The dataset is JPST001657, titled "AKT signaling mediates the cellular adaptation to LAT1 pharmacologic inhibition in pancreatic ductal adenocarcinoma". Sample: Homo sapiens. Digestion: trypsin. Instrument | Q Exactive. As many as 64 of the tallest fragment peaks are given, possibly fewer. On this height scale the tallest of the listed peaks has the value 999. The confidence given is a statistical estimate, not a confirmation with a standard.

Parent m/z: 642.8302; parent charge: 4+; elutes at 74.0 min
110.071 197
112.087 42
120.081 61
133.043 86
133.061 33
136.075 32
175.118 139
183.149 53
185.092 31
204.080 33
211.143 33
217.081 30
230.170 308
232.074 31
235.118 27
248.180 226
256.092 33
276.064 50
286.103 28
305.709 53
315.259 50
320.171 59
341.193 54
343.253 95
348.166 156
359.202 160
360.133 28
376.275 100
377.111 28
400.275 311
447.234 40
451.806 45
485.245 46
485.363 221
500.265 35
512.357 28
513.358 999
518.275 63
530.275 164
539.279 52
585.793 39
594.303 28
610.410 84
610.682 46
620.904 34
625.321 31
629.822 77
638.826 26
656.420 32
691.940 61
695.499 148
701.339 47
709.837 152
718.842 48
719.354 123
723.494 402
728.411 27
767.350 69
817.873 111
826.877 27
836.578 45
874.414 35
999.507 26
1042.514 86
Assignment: [TMT6plex]-LGLPLLTDC[Carbamidomethyl]AQPSRPHGS[Phospho]PSR, probability 95%
PTMs: a TMT 6/10/11-plex tag on the N-terminus, carbamidomethylation on C9 and phosphorylation on S18
Precursor mass error: +1.3 ppm
Share of listed intensity explained: 74%
Cleavages seen: 8 of 20
Source protein: RNA polymerase II elongation factor ELL (ELL, P55199)
Position in protein: 425-445
Taxon: Homo sapiens
Observed mass: 2567.292 Da
Assignments: b3 513.358 | b5 723.494 | b2 400.275 | cleaved tag 230.170 | a3 485.363 | imm. H 110.071 | y10-H3PO4++ 530.275 | y3 359.202 | y13-H3PO4++ 709.837 | a5 695.499 | y1 175.118 | y7-H3PO4 719.354 | y15-H3PO4++ 817.873 | b1 343.253 | imm. C(cam) 133.043 | b4 610.410 | y12-H3PO4++ 629.822 | y14-H3PO4++ 767.350 | y3-H2O 341.193 | LP-CO internal 183.149 | a1 315.259 | DC[Carbamidomethyl] internal 276.064 | y5-H3PO4 485.245 | b6 836.578 | imm. R-NH3 112.087 | y16-H3PO4++ 874.414 | LP internal 211.143 | C[Carbamidomethyl]A-CO internal 204.080 | PS internal 185.092 | C[Carbamidomethyl]A internal 232.074 | TD internal 217.081 | C[Carbamidomethyl]AQ internal 360.133 | TDC[Carbamidomethyl] internal 377.111 | y11-H3PO4++ 594.303 | PH internal 235.118